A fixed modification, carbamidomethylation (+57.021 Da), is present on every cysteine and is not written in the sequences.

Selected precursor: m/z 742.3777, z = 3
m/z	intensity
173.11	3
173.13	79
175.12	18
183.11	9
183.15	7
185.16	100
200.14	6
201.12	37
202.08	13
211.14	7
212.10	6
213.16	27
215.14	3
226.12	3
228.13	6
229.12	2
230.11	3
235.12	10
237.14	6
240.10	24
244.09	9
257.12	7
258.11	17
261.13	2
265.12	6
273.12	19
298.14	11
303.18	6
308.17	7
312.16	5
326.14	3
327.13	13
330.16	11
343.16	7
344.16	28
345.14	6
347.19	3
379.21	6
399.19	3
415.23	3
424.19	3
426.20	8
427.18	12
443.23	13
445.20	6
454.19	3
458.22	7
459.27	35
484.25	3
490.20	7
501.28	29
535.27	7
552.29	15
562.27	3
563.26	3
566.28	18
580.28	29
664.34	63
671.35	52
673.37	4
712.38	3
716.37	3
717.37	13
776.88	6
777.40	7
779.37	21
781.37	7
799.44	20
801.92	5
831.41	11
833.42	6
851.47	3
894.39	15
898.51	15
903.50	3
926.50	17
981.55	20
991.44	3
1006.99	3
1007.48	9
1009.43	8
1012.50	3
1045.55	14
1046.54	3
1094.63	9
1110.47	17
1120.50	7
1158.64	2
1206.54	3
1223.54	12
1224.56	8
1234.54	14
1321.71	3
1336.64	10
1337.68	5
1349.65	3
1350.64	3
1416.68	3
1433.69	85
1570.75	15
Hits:
1) LVSNAAVHPLLTDDDYPQTR (0.99)
Modified residues: none | Formula: C97H153N27O33 | Theoretical neutral mass: 2224.1124 Da | Mass error: -0.5 ppm | Cleavages seen: 11 of 19 | Source protein: Amine oxidase (LOC100819571, I1J635) | Location: 547-566 | Protein's organism: Glycine max | Measured neutral mass: 2224.111 Da
Fragment matches: y1 at 175.12, a2 at 185.16, b2 at 213.16, internal-NAA at 257.12, internal-SNA at 273.12, internal-AVH at 308.17, internal-LTD-H2O at 312.16, internal-LTD at 330.16, internal-SNAA at 344.16, internal-AAVH at 379.21, y4-NH3 at 484.25, y4 at 501.28, y5 at 664.34, y13-H2O++ at 776.88, y6 at 779.37, y7 at 894.39, y18++ at 1006.99, y8 at 1009.43, y9 at 1110.47, y11 at 1336.64, y12 at 1433.69, y13 at 1570.75

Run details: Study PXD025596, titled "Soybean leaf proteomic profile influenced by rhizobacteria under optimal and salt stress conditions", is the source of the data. This sample is of Glycine max origin. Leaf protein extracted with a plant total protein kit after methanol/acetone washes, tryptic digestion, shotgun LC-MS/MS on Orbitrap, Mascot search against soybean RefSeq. Sample details: material: leaf; setting: growth chamber, vermiculite; time: 28 days after planting. Protein digestion was performed with trypsin. Mass spectrometer: Q Exactive HF.